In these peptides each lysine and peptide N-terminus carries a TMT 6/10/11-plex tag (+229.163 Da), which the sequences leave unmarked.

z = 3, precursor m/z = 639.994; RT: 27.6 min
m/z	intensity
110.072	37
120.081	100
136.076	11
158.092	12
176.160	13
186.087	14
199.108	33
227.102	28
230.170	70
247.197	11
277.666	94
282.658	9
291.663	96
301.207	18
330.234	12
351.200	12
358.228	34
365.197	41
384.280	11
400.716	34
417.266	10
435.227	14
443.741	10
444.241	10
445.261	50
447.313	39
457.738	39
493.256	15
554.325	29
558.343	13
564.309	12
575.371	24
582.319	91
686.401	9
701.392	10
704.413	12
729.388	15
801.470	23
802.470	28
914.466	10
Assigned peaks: 158.09 y1-NH3; 136.08 imm(Y); 230.17 intact tag
Possible sequences:
1. KTGYGEEEGYGGGR: uncertain
Observed mass: 1916.960 Da

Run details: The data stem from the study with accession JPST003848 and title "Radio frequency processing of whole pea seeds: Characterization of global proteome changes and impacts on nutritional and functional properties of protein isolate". Biological source: Lathyrus oleraceus subsp. oleraceus. Sample details: material: seed protein isolate. Digestion was done with trypsin. The measurements used Q Exactive as the mass spectrometer and HCD for fragmentation.